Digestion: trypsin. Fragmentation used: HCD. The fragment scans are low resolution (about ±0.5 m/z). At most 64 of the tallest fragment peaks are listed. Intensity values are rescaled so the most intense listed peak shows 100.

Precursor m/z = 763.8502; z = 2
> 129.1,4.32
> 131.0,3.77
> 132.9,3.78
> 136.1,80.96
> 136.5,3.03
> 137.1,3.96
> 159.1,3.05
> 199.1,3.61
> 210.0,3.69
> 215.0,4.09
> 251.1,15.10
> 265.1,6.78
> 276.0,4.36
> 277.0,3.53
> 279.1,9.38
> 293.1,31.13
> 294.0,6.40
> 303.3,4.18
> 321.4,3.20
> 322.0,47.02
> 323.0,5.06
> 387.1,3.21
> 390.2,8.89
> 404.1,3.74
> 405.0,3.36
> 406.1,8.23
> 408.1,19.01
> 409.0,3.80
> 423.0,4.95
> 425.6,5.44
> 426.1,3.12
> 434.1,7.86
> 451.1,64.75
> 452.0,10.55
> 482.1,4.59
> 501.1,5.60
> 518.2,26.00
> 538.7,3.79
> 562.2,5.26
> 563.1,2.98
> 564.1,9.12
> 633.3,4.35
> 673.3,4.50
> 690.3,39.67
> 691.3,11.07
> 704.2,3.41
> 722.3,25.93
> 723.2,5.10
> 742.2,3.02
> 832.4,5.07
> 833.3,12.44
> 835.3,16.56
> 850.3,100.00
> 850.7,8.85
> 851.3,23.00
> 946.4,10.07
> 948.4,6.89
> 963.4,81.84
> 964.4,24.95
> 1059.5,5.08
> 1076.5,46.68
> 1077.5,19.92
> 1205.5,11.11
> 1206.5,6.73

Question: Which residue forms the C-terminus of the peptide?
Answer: Lysine (K)

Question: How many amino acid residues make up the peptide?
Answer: 12 residues.

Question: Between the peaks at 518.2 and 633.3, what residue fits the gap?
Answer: They sit 115.1 apart, and that matches aspartate (D) (residue mass 115.0).

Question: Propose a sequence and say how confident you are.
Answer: (carb)-DYELLC(cam)GDNTRK
Probability: 0.85
Could also be: another sequence or form [0.15]

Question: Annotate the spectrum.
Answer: 129.1: y1-H2O; 131.0: a1; 136.1: immonium Y; 159.1: b1; 303.3: y2; 322.0: b2; 387.1: y3-NH3; 404.1: y3; 423.0: a3; 425.6: y7++; 434.1: b3-NH3; 451.1: b3; 452.0: b3 isotope; 482.1: y8++; 518.2: y4; 538.7: y9++; 564.1: b4; 633.3: y5; 673.3: y6-NH3; 690.3: y6; 691.3: y6 isotope; 832.4: y7-H2O; 833.3: y7-NH3; 850.3: y7; 946.4: y8-NH3; 963.4: y8; 964.4: y8 isotope; 1059.5: y9-NH3; 1076.5: y9; 1077.5: y9 isotope; 1205.5: y10

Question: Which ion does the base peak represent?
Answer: Assignment for m/z 850.3: y7, i.e. the last 7 residues (CGDNTRK), charge 1+.

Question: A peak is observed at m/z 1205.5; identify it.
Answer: mz=1205.5; ion=y10; description=the last 10 residues (ELLCGDNTRK), charge 1+

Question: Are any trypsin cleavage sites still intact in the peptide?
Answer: The missed-cleavage count is 1, with no cut after R11.

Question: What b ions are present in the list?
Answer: b1, b2, b3 and b4.